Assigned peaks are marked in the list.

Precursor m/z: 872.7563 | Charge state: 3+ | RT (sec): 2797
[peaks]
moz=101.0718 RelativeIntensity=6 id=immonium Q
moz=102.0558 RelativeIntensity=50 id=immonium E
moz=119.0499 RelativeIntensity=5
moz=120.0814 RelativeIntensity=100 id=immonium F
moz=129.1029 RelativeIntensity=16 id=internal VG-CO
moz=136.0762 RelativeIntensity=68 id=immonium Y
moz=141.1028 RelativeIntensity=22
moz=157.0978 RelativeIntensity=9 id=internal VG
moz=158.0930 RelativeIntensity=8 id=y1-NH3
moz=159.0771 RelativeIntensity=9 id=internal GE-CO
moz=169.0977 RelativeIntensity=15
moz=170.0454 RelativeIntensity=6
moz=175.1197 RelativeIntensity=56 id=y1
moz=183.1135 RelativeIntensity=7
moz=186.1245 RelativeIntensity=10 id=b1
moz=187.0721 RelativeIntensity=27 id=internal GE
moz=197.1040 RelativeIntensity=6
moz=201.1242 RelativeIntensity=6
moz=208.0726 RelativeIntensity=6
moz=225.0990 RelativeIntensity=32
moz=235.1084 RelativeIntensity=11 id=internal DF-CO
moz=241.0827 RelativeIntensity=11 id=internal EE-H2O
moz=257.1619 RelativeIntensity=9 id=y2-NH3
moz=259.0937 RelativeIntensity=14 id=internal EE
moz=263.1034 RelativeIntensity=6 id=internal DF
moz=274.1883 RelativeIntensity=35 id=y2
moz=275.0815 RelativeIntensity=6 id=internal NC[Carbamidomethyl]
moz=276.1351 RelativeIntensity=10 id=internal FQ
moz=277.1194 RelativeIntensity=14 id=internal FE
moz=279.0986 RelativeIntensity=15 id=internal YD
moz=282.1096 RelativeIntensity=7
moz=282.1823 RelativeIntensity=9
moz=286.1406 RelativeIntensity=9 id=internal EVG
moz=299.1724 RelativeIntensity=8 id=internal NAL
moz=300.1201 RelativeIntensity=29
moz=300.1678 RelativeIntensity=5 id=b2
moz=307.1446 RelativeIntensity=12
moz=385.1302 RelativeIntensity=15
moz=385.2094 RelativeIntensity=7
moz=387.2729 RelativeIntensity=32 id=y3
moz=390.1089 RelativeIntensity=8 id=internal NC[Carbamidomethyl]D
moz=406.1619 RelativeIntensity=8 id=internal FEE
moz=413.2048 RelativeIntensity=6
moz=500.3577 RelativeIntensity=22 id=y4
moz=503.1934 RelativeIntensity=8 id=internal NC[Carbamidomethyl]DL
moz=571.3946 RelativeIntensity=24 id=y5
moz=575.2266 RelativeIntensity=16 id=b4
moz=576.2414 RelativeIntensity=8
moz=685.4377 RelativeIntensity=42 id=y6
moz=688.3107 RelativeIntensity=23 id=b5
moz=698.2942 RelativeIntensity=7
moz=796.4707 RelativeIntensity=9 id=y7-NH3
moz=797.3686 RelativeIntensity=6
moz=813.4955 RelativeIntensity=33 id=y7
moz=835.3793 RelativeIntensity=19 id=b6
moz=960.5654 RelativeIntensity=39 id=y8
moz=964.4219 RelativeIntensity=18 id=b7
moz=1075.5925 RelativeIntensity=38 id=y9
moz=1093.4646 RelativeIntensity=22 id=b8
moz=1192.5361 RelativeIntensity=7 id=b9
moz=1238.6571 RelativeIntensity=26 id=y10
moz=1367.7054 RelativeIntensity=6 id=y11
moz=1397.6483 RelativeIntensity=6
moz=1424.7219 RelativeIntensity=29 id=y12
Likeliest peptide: [Carbamidomethyl]-KNC[Carbamidomethyl]DLFEEVGEYDFQNALIVR [80%]; or K[Carbamidomethyl]NC[Carbamidomethyl]DLFEEVGEYDFQNALIVR [5%]
These differ only in where the modification sits.
From protein: Albumin (ALB, P35747)

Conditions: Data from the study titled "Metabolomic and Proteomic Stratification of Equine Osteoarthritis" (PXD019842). The origin of the sample is Equus caballus. Conditions of this sample: material: synovial fluid; extract: native (no depletion). Protein cleavage by trypsin. Instrument | Q Exactive.